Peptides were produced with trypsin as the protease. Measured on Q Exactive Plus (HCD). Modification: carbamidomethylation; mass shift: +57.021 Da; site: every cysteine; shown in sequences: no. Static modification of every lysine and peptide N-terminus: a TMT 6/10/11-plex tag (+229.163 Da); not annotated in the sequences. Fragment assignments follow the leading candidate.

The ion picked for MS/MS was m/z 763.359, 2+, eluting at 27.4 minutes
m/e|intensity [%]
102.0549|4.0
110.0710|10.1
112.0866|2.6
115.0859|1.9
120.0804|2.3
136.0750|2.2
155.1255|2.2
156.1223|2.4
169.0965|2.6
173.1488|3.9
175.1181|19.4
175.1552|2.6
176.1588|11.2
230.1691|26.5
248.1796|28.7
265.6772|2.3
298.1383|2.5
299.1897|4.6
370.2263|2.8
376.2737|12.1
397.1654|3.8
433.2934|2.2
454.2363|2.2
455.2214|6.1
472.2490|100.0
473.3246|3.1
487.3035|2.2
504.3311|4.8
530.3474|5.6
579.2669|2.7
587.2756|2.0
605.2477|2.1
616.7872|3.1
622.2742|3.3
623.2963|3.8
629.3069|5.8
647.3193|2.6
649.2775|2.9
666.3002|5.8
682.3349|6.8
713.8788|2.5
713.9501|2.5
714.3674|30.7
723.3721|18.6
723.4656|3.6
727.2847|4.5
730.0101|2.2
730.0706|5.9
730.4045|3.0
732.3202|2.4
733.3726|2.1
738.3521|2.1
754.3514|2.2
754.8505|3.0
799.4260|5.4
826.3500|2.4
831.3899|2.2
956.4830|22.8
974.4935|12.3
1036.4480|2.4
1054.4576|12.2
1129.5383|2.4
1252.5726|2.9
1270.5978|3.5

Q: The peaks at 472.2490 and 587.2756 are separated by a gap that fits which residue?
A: Observed difference: 115.0266. Matching residue: aspartate (D). Residue mass: 115.0269.

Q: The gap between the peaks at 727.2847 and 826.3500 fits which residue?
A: The difference is 99.0653, which corresponds to valine (V), residue mass 99.0684.

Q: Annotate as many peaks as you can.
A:
y1 +R: 175.1181
y4 +PAE: 472.2490
y5 +D: 587.2756
y7 +VL: 799.4260
y11: 1129.5383
b1 +S[Phospho]: 397.1654
b5: 727.2847
b6 +V: 826.3500
b8 +LD: 1054.4576
y4-H2O: 454.2363
y4-NH3: 455.2214
b2-H3PO4: 370.2263
b5-H3PO4: 629.3069
b8-H3PO4: 956.4830
b8-H2O: 1036.4480
prec-H3PO4++: 714.3674
prec-H2O++: 754.3514
internal PA: 169.0965
internal PAE: 298.1383
E immonium: 102.0549
R-NH3 immonium: 112.0866
cleaved tag: 230.1691
prec-H2O++ isotope: 754.8505

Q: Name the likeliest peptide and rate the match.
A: S[Phospho]ASGDVLDPAER (confidence 0.99)

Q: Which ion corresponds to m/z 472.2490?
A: m/z 472.2490 is assigned as y4, that is, the last 4 residues (PAER), charge 1+.

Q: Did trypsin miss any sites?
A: None.

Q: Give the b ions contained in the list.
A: b1, b5, b6 and b8.